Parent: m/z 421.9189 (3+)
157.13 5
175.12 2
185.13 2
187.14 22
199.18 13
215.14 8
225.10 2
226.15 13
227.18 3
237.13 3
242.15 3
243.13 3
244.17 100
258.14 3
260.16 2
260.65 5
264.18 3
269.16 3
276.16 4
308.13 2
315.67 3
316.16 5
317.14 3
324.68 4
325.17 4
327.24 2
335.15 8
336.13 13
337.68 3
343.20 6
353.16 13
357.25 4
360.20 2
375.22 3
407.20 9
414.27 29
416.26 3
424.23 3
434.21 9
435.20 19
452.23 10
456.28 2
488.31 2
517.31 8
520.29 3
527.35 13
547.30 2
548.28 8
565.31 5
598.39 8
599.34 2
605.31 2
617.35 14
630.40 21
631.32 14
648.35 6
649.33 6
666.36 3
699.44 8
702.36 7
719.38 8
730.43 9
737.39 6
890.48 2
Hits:
- QSHVLTAIGIPK (99%)
Modified residues: none
Molecular formula: C57H98N16O16
Calculated monoisotopic mass: 1262.7347 Da
Precursor error: +0.2 ppm
Intensity explained: 69%
From protein: cysteine desulfurase (nifS2, O66947)
Residues: 342-353
Peak annotations: internal-AI-CO at 157.13 | internal-AI at 185.13 | internal-LT-CO at 187.14 | internal-LT at 215.14 | internal-SH at 225.10 | y2-H2O+ at 226.15 | internal-HV at 237.13 | internal-AIG at 242.15 | y2+ at 244.17 | y5++ at 264.18 | b6-H2O++ at 324.68 | b6-NH3++ at 325.17 | b3-H2O+ at 335.15 | b3-NH3+ at 336.13 | internal-TAIG at 343.20 | b3+ at 353.16 | y3+ at 357.25 | b7-H2O++ at 360.20 | y4+ at 414.27 | a4+ at 424.23 | b4-H2O+ at 434.21 | b4-NH3+ at 435.20 | b4+ at 452.23 | y5+ at 527.35 | b5-H2O+ at 547.30 | b5-NH3+ at 548.28 | b5+ at 565.31 | y6+ at 598.39 | b6-H2O+ at 648.35 | b6-NH3+ at 649.33 | b6+ at 666.36 | y7+ at 699.44 | b7-H2O+ at 719.38 | b7+ at 737.39

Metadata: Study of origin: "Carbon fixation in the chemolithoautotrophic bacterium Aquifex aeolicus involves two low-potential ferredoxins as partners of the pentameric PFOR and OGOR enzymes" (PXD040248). Origin (species): Aquifex aeolicus. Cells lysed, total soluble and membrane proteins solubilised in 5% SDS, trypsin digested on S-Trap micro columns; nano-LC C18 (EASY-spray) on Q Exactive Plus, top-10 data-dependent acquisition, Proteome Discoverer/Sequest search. Sample details: strain: VF5; material: cells; medium: SME mineral medium with thiosulfate under H2/CO2; time: late exponential phase; extract: total protein extract (5% SDS), S-Trap digestion. Peptides were produced with trypsin as the protease. For these spectra the fragmentation method was HCD.